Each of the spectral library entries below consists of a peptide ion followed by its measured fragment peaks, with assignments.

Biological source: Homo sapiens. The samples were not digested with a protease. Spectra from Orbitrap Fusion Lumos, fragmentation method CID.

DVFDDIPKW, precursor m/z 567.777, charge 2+
151.075 32
178.253 208
178.263 133
187.108 59 a2
188.071 217
205.098 209 y1
215.103 24 b2
226.155 39
306.145 261
371.193 28
382.275 58
400.286 33
416.230 23
430.246 506 y3
434.241 93
435.244 117
456.282 24
460.730 124 y7^2
464.783 26
465.283 44
477.199 31 b4
480.279 43
484.278 139
485.282 162
488.782 24
489.284 96
518.282 33
535.288 59
536.292 105
543.330 34 y4
549.328 63
549.819 23
550.344 30
574.217 23 b5-18
588.231 27
592.226 37 b5
597.364 59
598.366 110
631.367 39
632.368 42
648.374 78
649.377 180
658.357 63 y5
677.317 28 a6
687.299 69 b6-18
698.411 68
699.414 152
705.312 399 b6
748.443 30
749.448 36
773.386 61 y6
826.507 68
827.509 239
828.512 365
846.466 36
863.473 50
864.475 98
911.550 52
920.455 194 y7
927.554 84
928.557 435
929.560 999
930.458 77 b8
977.561 23
Confidence: secure, 99%

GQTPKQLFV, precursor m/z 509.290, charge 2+
151.075 150
178.252 933
178.262 937
178.269 56
226.155 176
231.171 97
244.166 462
252.098 91
265.155 216 y2
270.109 56 b3-17
287.136 86 b3
364.188 47
378.169 151
393.640 95
394.130 229
407.746 126 y7-18^2
427.748 82
428.243 50
428.678 45
429.179 172
429.666 188
430.267 184
433.234 86
434.172 44
434.659 44
436.755 67
441.746 999 b8-18^2
442.739 82
443.176 109
443.255 73
443.664 387
450.752 540 b8^2
460.297 90
476.725 65
487.694 74
491.215 79
491.283 256
491.776 260
588.157 306
603.299 56
621.301 50
642.375 48
652.272 46
653.269 98
660.385 70
683.867 212
716.215 51
731.448 404 y6
735.417 107 b7-18
740.367 54
743.460 50
745.474 313
753.428 259 b7
755.457 66
773.469 965
786.276 100
787.253 552
818.439 69
832.495 187 y7
882.481 92 b8-18
885.344 121
886.326 210
888.520 56
900.499 189 b8
Confidence: secure, 99%

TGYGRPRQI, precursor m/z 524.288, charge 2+
178.257 87
242.151 16 y2-18
243.134 10 y2-17
254.162 32
322.141 11 b3
360.167 14
394.713 86 b7^2
400.231 43
403.718 58
436.742 21 y7-17^2
444.744 16
445.239 13
445.734 79
450.229 25 b8-17^2
450.723 15
458.742 59 b8^2
459.235 111
467.747 999
473.765 13 y8^2
493.763 11
496.289 23 y4-17
502.276 192
506.771 27
507.266 30 a5
535.264 60 b5
596.327 13
652.391 12 y5-17
709.413 89 y6-17
746.398 14
788.420 18 b7
872.475 24 y7-17
929.498 12 y8-17
Confidence: secure, 99%